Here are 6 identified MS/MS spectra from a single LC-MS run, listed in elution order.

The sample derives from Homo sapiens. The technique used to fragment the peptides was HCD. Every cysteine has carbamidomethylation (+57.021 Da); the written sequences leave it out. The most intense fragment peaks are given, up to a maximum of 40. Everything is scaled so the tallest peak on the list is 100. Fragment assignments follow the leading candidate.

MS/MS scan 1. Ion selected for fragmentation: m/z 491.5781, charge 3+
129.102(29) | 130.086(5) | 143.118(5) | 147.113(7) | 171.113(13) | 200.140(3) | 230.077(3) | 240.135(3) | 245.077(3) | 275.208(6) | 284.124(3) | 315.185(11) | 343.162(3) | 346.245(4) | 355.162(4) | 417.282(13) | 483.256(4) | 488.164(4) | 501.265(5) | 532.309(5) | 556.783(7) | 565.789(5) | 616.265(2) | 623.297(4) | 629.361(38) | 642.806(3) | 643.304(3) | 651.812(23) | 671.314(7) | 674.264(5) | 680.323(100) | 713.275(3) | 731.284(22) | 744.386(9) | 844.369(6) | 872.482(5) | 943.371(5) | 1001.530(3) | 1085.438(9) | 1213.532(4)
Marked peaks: {"147.113": "y1", "275.208": "y2", "346.245": "y3", "417.282": "y4", "532.309": "y5", "629.361": "y6", "315.185": "y6(2+)", "744.386": "y7", "872.482": "y8", "1001.530": "y9", "501.265": "y9(2+)", "565.789": "y10(2+)", "623.297": "y11(2+)", "651.812": "y12(2+)", "680.323": "y13(2+)", "171.113": "b2", "343.162": "b4", "844.369": "b8", "129.102": "y1-18", "130.086": "y1-17", "556.783": "y10-18(2+)", "642.806": "y12-18(2+)", "643.304": "y12-17(2+)", "671.314": "y13-18(2+)", "143.118": "a2", "200.140": "a3", "230.077": "internal GGD", "245.077": "internal DE", "284.124": "internal PDA", "355.162": "internal PDAA", "483.256": "internal PDAAK"}
Assignment: LGGDEEKDPDAAKK
Confidence: almost certain
Close rivals: none
Precursor error: -2.0 ppm | Share of listed intensity explained: 86% | Bond coverage: 13 of 13 | From protein: Complexin-1 (CPLX1, O14810) | Organism: Homo sapiens

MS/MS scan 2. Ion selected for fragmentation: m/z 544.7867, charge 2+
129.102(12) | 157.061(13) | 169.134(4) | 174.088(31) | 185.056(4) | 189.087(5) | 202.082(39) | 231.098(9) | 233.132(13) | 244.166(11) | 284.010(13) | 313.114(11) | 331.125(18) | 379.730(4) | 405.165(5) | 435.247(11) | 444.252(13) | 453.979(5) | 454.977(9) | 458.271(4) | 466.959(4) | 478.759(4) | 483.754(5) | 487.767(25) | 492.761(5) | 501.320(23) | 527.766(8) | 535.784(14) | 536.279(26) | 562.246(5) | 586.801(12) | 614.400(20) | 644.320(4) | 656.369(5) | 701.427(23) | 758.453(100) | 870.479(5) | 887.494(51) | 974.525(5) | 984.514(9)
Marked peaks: {"244.166": "y2", "501.320": "y4", "614.400": "y5", "701.427": "y6", "758.453": "y7", "379.730": "y7(2+)", "887.494": "y8", "444.252": "y8(2+)", "974.525": "y9", "487.767": "y9(2+)", "202.082": "b2", "331.125": "b3", "129.102": "y1-18", "435.247": "y8-18(2+)", "478.759": "y9-18(2+)", "185.056": "b2-17", "313.114": "b3-18", "174.088": "a2", "535.784": "precursor-18(2+)", "536.279": "precursor-17(2+)", "458.271": "internal SLTR"}
Assignment: NSEGSLTRPK
Confidence: almost certain
Close rivals: none
Precursor error: -3.1 ppm | Share of listed intensity explained: 77% | Bond coverage: 7 of 9 | From protein: Complexin-1 (CPLX1, O14810) | Organism: Homo sapiens

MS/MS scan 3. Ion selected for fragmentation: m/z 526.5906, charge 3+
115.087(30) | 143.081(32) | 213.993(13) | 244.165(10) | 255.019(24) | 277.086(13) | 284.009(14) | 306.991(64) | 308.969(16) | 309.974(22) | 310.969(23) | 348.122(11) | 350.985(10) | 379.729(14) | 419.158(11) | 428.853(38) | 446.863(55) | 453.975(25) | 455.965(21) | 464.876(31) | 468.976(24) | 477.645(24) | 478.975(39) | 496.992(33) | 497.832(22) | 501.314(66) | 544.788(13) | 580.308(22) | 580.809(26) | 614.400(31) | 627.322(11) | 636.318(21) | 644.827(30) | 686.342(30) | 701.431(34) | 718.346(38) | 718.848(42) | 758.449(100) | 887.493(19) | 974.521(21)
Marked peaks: {"244.165": "y2", "501.314": "y4", "614.400": "y5", "701.431": "y6", "758.449": "y7", "379.729": "y7(2+)", "887.493": "y8", "974.521": "y9", "544.788": "y10(2+)", "580.308": "y11(2+)", "644.827": "y12(2+)", "718.346": "y13(2+)", "143.081": "b2", "419.158": "b4", "636.318": "y12-17(2+)", "686.342": "y13-64(2+)", "115.087": "a2", "277.086": "internal M(ox)E", "348.122": "internal AM(ox)E", "580.809": "y11(2+)+i", "718.848": "y13(2+)+i"}
Assignment: AAM(ox)EANSEGSLTRPK
Confidence: almost certain
Close rivals: none
Precursor error: -1.0 ppm | Share of listed intensity explained: 55% | Bond coverage: 11 of 14 | From protein: Complexin-1 (CPLX1, O14810) | Organism: Homo sapiens

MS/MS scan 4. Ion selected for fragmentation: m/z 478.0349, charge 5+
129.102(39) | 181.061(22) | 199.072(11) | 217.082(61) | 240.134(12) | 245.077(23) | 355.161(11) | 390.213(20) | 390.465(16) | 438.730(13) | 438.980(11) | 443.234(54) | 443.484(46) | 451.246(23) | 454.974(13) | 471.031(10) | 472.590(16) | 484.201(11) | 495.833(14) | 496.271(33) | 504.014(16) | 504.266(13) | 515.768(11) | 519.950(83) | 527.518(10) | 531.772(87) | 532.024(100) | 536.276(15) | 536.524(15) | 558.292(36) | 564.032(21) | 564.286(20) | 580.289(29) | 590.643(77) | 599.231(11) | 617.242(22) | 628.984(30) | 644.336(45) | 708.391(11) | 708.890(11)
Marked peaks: {"451.246": "y7(2+)", "515.768": "y8(2+)", "580.289": "y9(2+)", "644.336": "y10(2+)", "708.391": "y11(2+)", "472.590": "y11(3+)", "496.271": "y12(3+)", "519.950": "y13(3+)", "558.292": "y14(3+)", "590.643": "y15(3+)", "628.984": "y16(3+)", "245.077": "b2", "617.242": "b5", "484.201": "b4-18", "599.231": "b5-18", "217.082": "a2", "355.161": "internal PDAA", "708.890": "y11(2+)+i"}
Assignment: DEEKDPDAAKKEEERQEALR
Confidence: almost certain
Close rivals: none
Precursor error: -1.1 ppm | Share of listed intensity explained: 48% | Bond coverage: 11 of 19 | From protein: Complexin-1 (CPLX1, O14810) | Organism: Homo sapiens

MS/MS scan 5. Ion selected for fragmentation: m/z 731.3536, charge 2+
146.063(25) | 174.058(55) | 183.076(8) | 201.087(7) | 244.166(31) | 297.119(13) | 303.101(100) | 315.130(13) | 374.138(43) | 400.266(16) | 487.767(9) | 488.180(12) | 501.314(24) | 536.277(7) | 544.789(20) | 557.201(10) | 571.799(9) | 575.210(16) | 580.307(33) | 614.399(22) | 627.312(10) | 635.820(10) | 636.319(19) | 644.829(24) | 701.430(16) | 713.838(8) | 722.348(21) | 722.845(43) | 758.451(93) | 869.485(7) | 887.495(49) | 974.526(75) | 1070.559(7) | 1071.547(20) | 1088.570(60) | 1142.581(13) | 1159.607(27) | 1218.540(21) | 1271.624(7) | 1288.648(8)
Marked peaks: {"244.166": "y2", "400.266": "y3", "501.314": "y4", "614.399": "y5", "701.430": "y6", "758.451": "y7", "887.495": "y8", "974.526": "y9", "487.767": "y9(2+)", "1088.570": "y10", "544.789": "y10(2+)", "1159.607": "y11", "580.307": "y11(2+)", "1288.648": "y12", "644.829": "y12(2+)", "174.058": "b1", "303.101": "b2", "374.138": "b3", "488.180": "b4", "575.210": "b5", "1218.540": "b11", "869.485": "y8-18", "1070.559": "y10-18", "1071.547": "y10-17", "536.277": "y10-17(2+)", "1142.581": "y11-17", "571.799": "y11-17(2+)", "1271.624": "y12-17", "635.820": "y12-18(2+)", "636.319": "y12-17(2+)", "557.201": "b5-18", "146.063": "a1", "722.348": "precursor-18(2+)", "722.845": "precursor-17(2+)", "183.076": "internal EA-18", "201.087": "internal EA", "297.119": "internal EAN-18", "315.130": "internal EAN"}
Assignment: (ac)-MEANSEGSLTRPK
Confidence: almost certain
Close rivals: none
Precursor error: -0.2 ppm | Share of listed intensity explained: 98% | Bond coverage: 11 of 12 | From protein: Complexin-1 (CPLX1, O14810) | Organism: Homo sapiens

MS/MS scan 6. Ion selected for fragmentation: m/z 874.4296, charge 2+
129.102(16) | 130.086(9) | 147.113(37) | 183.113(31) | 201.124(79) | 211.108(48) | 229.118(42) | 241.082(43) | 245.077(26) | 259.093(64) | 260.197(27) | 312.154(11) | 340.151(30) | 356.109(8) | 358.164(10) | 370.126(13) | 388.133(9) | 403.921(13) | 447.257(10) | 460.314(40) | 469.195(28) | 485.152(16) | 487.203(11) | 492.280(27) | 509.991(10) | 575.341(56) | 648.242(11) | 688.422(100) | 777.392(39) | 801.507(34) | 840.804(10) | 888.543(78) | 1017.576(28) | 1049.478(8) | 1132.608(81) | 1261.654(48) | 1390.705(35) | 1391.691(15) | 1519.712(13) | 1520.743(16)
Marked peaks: {"147.113": "y1", "260.197": "y2", "460.314": "y4", "575.341": "y5", "688.422": "y6", "801.507": "y7", "888.543": "y8", "1017.576": "y9", "1132.608": "y10", "1261.654": "y11", "1390.705": "y12", "229.118": "b2", "358.164": "b3", "487.203": "b4", "129.102": "y1-18", "130.086": "y1-17", "211.108": "b2-18", "340.151": "b3-18", "469.195": "b4-18", "201.124": "a2", "241.082": "internal EE-18", "245.077": "internal ED", "259.093": "internal EE", "370.126": "internal EEE-18", "388.133": "internal EEE"}
Assignment: EVEEEDESILDTVIK
Confidence: almost certain
Close rivals: none
Precursor error: +2.0 ppm | Share of listed intensity explained: 81% | Bond coverage: 12 of 14 | From protein: Complexin-1 (CPLX1, O14810) | Organism: Homo sapiens